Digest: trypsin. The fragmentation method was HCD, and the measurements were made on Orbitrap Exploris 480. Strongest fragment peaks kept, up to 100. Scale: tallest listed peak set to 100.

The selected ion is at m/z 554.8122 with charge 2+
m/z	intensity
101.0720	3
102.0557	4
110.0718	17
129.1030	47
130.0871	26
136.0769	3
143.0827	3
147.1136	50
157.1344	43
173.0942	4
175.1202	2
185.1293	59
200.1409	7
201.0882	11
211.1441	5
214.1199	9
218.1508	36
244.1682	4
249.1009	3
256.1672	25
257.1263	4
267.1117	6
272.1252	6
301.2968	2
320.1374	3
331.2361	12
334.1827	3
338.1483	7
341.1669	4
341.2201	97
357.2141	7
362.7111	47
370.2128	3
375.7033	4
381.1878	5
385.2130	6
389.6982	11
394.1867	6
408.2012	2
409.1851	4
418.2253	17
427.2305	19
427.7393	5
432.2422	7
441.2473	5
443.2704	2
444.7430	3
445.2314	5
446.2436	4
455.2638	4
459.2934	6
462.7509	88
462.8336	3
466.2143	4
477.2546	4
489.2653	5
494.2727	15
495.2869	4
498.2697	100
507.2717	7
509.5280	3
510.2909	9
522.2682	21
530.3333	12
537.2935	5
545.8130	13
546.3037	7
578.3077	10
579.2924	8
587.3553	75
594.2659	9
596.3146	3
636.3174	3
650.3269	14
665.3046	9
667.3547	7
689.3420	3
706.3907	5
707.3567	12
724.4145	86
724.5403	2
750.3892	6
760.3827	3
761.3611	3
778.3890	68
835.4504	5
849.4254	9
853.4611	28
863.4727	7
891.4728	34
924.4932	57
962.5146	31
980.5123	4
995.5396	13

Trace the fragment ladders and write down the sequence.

The neutral mass is 1107.610 Da for the 2+ precursor at m/z 554.8122.

Start at 19.018 (water plus a proton) and follow the y series from the C-terminus:
y1 147.1136: +128.0958 = K
y2 218.1508: +71.0372 = A
y3 331.2361: +113.0853 = L/I
y4 459.2934: +128.0573 = Q
y5 530.3333: +71.0399 = A
y6 587.3553: +57.0220 = G
y7 724.4145: +137.0592 = H
y8 853.4611: +129.0466 = E
y9 924.4932: +71.0321 = A
y10 995.5396: +71.0464 = A
Spacing between the final y ion and MH+: 113.08 = L/I

With a proton (1.007) as the starting point, the b ladder from the N-terminus reads:
b2 185.1293: +184.1220 = a gap that fits A + L/I (order open)
b3 256.1672: +71.0379 = A
b4 385.2130: +129.0458 = E
b5 522.2682: +137.0552 = H
b6 579.2924: +57.0242 = G
b7 650.3269: +71.0345 = A
b8 778.3890: +128.0621 = Q
b9 891.4728: +113.0838 = L/I
b10 962.5146: +71.0418 = A
Between the last b ion and the whole peptide (MH+ - H2O): 128.09 = K

Peptide matched to the spectrum: LAAEHGAQLAK, computed mass 1107.604 Da. The steps do not tell L from I, so the letters chosen there are not shown by the ladders.

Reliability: 99%
Assigned peaks:
mz,ion
101.07,imm(Q)
102.06,imm(E)
110.07,imm(H)
129.10,y1-H2O+
130.09,y1-NH3+
143.08,int(AA)
147.11,y1+
157.13,a2+
173.09,int(AE-CO)
185.13,b2+
200.14,y2-H2O+
201.09,int(AE)
218.15,y2+
249.10,int(EH-H2O)
256.17,b3+
257.13,int(GAQ)
267.11,int(EH)
272.13,int(AAE)
320.14,int(AEH-H2O)
331.24,y3+
338.15,int(AEH)
357.21,a4+
362.71,y7++
370.21,int(GAQL)
381.19,b8-NH3++
385.21,b4+
389.70,b8++
394.19,int(HGAQ)
409.19,int(AAEH)
418.23,y8-H2O++
427.23,y8++
446.24,b9++
459.29,y4+
462.75,y9++
489.27,y10-H2O++
494.27,a5+
498.27,y10++
522.27,b5+
530.33,y5+
545.81,precursor-H2O++
546.30,precursor-NH3++
579.29,b6+
587.36,y6+
650.33,b7+
724.41,y7+
750.39,a8+
760.38,b8-H2O+
761.36,b8-NH3+
778.39,b8+
835.45,y8-H2O+
853.46,y8+
863.47,a9+
891.47,b9+
924.49,y9+
962.51,b10+
995.54,y10+